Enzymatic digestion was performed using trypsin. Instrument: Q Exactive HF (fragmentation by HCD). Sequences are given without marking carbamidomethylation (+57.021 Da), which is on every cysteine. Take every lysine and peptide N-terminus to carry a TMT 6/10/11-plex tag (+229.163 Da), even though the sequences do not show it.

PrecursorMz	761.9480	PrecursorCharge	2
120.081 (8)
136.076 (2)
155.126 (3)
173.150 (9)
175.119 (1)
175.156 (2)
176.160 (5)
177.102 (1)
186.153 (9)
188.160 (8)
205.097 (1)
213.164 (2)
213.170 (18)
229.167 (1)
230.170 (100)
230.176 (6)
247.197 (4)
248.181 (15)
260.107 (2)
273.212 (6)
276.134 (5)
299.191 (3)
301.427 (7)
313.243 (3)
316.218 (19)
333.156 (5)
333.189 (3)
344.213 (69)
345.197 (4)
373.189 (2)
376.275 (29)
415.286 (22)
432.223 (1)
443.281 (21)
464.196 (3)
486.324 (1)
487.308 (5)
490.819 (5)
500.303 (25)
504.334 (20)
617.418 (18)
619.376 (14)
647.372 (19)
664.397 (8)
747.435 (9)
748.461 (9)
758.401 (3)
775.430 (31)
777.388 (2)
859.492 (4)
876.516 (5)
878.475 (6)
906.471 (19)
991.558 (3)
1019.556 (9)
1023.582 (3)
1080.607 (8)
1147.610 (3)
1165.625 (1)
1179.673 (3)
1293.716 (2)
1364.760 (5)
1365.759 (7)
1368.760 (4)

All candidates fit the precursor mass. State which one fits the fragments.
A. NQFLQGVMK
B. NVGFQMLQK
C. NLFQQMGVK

Candidate B. Series b and y, matched ions: 4 for A, 16 for B and 4 for C.

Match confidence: 0.99
Peaks accounted for: cleaved tag = 230.170, b1 = 344.213, b5 = 775.430, y1 = 376.275, b3 = 500.303, a2 = 415.286, b2 = 443.281, y2 = 504.334, b4 = 647.372, b6 = 906.471, a1 = 316.218, y3 = 617.418, a4 = 619.376, b7 = 1019.556, y4 = 748.461, a5 = 747.435, y7 = 1080.607, imm F = 120.081, a6 = 878.475, internal GFQ = 333.156, internal FQ = 276.134, y2-NH3 = 487.308, y5 = 876.516, y5-NH3 = 859.492, internal GFQM = 464.196, y8 = 1179.673, y6 = 1023.582, b5-NH3 = 758.401, b8 = 1147.610, a7 = 991.558, internal QM = 260.107, internal QML = 373.189, y2-H2O = 486.324, internal GF-CO = 177.102, internal GF = 205.097, internal VGFQ = 432.223